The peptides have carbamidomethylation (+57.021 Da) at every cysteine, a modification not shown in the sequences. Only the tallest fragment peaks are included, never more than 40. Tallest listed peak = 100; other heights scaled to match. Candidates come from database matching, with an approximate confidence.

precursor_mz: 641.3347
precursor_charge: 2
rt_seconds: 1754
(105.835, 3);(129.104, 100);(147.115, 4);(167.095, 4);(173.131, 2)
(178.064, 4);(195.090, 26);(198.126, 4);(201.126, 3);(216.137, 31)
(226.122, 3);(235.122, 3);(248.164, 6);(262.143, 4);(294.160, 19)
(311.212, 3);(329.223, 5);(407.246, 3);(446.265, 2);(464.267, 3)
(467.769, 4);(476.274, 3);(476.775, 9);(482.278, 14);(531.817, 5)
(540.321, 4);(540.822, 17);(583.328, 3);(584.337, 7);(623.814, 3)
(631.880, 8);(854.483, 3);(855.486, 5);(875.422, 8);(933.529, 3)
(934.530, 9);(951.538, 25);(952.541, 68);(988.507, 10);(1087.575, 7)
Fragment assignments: 129.104 (y1-H2O+), 195.090 (b2+), 294.160 (b3+), 988.507 (y9+), 875.422 (y8+), 1087.575 (y10+), 147.115 (y1+), 167.095 (a2+), 262.143 (y2+), 464.267 (b5+), 407.246 (b4+), 446.265 (y4+)
Possible identities:
1) GHVIGQDEAIDK	almost certain, 99%
Modifications: none
Chemical formula: C54H88N16O20
Calculated mass: 1280.6361 Da
Precursor mass error: +14.6 ppm
Share of listed intensity explained: 42%
Bond coverage: 7 of 11
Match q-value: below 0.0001
Protein's organism: Carnobacterium divergens
Order not shown by the fragments: G1-H2, Q6-E8, A9-I10

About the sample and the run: Recorded for this sample: material: bacterial cells; medium: meat simulation medium; time: exponential growth phase. Digest: trypsin. The instrument in this experiment was Q Exactive HF-X; ions were fragmented by HCD.